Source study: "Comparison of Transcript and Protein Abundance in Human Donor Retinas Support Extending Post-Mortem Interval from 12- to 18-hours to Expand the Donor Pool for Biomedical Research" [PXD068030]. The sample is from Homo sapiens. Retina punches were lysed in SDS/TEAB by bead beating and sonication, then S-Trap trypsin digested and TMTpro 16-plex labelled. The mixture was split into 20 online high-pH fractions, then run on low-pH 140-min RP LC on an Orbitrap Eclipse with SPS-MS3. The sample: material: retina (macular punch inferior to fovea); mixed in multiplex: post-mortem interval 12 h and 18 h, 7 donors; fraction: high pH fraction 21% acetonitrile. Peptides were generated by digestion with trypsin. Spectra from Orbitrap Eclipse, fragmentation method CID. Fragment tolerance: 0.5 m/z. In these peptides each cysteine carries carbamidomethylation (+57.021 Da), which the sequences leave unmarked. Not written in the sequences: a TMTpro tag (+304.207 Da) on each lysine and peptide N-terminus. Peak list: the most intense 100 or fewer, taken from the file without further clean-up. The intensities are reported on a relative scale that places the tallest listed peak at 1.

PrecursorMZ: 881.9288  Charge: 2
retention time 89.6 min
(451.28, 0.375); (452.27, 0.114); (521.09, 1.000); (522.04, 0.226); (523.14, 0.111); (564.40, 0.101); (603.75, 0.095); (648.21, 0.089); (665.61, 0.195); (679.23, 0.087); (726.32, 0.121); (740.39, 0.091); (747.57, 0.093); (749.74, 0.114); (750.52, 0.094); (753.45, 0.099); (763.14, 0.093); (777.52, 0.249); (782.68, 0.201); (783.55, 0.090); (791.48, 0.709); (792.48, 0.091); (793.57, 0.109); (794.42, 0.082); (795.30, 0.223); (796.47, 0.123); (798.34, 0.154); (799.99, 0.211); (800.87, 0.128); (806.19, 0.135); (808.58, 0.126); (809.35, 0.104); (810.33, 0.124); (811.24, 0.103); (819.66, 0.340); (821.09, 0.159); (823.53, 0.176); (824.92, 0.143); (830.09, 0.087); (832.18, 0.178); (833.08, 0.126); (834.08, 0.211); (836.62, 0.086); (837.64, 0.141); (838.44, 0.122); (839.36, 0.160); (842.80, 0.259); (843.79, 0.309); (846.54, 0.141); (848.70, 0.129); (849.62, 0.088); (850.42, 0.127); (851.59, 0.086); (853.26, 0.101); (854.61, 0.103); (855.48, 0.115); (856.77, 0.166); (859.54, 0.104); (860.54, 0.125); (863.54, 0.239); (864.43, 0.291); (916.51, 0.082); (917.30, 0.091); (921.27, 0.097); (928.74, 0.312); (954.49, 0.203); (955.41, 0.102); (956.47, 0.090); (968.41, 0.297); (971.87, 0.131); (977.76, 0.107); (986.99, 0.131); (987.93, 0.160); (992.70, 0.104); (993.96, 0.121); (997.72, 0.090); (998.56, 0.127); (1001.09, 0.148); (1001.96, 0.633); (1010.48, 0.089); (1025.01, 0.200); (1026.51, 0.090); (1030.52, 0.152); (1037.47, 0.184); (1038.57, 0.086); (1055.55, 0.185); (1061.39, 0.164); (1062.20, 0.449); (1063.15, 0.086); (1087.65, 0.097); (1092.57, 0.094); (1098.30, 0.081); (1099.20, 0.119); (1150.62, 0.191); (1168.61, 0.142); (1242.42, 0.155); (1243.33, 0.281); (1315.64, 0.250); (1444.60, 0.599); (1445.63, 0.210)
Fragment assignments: b10^2 791.48; b9 1444.60; b5 968.41; b8 1315.64; y6 795.30; b9 13C 1445.63; b7-H2O 1150.62; b6 1055.55; y8 or b6-H2O 1037.47; b4 839.36; b7 1168.61; y6 13C 796.47; b3 726.32
Top candidate: EYELESLFEHY, 99%
Modified residues: only the fixed ones
Elemental formula: C76[13C]7H116N14[15N]2O26
Error: +0.5 ppm
Share of listed intensity explained: 20%
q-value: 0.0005
From protein: Xaa-Pro dipeptidase (PEPD, P12955)
Protein's organism: Homo sapiens
Specificity: one end was not made by the enzyme